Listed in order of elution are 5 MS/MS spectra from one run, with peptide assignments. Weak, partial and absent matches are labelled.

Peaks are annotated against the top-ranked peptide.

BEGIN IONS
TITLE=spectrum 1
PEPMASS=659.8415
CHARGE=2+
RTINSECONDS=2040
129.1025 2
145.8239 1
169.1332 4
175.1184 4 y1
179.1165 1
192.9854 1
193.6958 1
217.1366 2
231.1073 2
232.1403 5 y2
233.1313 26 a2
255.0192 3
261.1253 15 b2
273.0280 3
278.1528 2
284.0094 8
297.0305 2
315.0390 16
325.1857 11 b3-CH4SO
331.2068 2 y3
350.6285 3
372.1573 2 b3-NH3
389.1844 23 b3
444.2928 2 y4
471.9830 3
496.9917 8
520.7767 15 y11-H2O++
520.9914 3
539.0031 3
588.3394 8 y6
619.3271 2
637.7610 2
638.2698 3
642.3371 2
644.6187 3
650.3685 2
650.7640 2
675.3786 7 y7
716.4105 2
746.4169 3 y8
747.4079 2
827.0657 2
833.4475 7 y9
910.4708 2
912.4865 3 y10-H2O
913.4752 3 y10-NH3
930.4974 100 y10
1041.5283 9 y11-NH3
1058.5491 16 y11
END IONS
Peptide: M(+15.99)IQPSASGSLVGR (99%)

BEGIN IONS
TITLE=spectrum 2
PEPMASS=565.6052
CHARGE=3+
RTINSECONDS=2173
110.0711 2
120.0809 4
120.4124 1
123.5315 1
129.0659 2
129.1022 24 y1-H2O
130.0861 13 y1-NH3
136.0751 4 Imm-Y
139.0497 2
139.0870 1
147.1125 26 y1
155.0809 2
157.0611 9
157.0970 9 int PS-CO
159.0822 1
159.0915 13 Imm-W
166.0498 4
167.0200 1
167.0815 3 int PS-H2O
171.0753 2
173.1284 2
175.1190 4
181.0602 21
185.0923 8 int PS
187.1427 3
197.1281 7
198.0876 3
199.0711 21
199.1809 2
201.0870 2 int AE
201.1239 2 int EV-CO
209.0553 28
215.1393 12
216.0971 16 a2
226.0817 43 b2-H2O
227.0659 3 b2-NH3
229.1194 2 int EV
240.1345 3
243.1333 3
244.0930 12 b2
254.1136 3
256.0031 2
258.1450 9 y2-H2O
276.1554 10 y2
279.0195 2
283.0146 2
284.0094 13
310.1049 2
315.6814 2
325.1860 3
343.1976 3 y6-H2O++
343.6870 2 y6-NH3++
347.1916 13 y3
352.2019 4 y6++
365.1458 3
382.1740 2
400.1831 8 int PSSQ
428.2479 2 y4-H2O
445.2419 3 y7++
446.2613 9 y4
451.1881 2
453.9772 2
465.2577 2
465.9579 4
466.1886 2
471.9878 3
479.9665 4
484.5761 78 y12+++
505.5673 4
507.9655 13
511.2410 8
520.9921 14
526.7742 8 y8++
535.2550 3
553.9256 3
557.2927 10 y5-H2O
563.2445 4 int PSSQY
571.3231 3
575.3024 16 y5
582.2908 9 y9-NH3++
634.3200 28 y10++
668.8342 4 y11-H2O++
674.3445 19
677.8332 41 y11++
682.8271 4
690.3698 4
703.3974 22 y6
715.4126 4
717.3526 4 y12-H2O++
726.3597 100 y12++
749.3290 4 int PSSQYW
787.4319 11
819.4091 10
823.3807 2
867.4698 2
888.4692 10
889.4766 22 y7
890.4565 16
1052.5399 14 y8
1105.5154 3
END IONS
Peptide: ENPSSQYWKEVAEK (99%)

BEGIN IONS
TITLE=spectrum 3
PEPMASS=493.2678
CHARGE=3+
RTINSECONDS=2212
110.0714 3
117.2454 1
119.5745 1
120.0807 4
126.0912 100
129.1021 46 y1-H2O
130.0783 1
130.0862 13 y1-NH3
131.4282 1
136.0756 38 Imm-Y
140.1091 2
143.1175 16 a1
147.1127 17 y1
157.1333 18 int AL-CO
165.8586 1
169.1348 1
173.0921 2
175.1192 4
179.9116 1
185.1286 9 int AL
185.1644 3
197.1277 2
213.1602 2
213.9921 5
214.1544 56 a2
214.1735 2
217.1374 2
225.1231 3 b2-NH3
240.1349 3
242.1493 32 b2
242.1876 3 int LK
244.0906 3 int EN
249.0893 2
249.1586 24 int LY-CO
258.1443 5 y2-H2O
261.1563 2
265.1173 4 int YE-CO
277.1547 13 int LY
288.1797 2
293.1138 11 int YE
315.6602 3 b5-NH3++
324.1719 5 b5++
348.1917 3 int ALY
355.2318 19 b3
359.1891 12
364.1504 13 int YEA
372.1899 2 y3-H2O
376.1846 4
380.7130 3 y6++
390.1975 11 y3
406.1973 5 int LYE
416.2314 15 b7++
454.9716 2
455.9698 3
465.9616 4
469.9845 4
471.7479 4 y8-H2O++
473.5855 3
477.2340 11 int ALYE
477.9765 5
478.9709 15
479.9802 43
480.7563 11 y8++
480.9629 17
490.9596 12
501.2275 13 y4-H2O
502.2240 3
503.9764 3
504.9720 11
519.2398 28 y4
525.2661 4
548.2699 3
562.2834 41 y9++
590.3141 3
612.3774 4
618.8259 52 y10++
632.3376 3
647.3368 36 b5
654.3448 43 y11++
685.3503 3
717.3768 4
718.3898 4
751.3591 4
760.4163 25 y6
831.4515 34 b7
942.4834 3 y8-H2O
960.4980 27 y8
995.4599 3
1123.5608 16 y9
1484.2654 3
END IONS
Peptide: (+42.01)-KALYEALKENEK (65%) / K(+42.01)ALYEALKENEK (30%)
Too few site-determining ions to place the modification firmly.

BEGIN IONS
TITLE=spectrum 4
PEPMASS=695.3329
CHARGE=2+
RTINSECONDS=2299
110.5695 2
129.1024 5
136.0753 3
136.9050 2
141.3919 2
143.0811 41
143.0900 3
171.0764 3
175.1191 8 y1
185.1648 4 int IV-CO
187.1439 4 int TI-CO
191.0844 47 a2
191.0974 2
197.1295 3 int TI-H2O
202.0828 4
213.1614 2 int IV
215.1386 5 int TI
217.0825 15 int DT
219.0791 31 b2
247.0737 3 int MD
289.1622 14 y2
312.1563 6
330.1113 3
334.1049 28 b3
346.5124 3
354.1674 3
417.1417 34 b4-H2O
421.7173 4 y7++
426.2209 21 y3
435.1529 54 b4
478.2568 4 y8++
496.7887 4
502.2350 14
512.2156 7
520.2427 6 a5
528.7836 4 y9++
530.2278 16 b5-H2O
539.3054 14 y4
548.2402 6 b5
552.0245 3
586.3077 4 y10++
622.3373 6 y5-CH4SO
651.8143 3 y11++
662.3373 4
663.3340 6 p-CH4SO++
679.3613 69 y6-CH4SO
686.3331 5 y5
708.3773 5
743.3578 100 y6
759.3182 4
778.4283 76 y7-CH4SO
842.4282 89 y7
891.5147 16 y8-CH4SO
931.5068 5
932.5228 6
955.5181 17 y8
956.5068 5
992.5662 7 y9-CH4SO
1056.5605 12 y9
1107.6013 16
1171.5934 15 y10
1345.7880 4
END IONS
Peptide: SMDTIVGM(+15.99)LHNR (99%)

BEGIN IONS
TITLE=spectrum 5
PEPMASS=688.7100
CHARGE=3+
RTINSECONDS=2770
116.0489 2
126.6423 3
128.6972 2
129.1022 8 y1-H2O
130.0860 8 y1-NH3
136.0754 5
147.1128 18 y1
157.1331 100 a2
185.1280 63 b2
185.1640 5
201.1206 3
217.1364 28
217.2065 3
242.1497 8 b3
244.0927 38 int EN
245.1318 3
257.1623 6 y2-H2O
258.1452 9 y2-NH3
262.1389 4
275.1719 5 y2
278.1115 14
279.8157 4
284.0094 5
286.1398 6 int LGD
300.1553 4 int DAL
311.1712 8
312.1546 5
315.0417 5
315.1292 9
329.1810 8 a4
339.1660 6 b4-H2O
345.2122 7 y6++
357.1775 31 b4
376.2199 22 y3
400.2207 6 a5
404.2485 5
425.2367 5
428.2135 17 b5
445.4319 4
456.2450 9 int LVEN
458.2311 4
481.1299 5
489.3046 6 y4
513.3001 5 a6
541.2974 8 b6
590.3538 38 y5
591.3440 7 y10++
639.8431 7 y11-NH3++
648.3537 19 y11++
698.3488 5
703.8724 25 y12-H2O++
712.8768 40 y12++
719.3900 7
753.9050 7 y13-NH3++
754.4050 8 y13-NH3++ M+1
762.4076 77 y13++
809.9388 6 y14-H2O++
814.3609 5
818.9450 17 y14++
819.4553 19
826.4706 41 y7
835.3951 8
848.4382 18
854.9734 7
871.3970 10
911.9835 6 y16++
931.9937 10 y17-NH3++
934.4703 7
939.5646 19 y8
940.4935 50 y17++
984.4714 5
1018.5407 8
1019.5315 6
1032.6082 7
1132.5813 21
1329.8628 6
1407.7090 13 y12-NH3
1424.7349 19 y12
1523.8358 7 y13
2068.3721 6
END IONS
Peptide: ALGDALVENNQLHVTLTQK (90%)

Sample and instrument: This sample is of Homo sapiens origin. The peptides come from proteins digested with trypsin. Which fragmentation method? HCD.